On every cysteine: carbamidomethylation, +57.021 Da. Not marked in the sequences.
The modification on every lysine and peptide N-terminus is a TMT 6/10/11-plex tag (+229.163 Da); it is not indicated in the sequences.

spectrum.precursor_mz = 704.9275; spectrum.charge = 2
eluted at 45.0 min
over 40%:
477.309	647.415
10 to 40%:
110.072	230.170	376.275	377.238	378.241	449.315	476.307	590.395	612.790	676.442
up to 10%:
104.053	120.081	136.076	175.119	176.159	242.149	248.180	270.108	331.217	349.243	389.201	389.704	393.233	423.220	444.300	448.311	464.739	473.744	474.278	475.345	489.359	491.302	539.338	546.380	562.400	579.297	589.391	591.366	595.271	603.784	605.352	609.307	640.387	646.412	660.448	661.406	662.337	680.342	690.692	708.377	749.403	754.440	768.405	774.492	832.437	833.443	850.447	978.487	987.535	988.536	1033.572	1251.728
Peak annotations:
  230.170 intact tag
  376.275 y1
  591.366 b3
  120.081 F immonium
  491.302 y2
  331.217 b1
  474.278 y2-NH3
  444.300 b2
  1033.572 b7
Ranking: {"TIFIVDDK": "high"}
Modifications: only the fixed ones | Elemental formula: C60[13C]8H111N11[15N]2O18 | Precursor mass error: +1.8 ppm | Matched intensity: 15% | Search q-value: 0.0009 | Order not shown by the fragments: I4-D6

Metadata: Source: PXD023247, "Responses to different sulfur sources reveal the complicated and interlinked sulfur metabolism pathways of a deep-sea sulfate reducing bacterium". In terms of species, the sample is from Oceanidesulfovibrio marinus. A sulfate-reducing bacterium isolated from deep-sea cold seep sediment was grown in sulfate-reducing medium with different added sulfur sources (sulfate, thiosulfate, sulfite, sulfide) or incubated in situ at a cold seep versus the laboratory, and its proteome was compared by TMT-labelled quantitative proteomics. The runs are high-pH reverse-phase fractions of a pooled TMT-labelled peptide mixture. The sample was digested using trypsin. Fragmentation was carried out by HCD, with Q Exactive Plus as the instrument.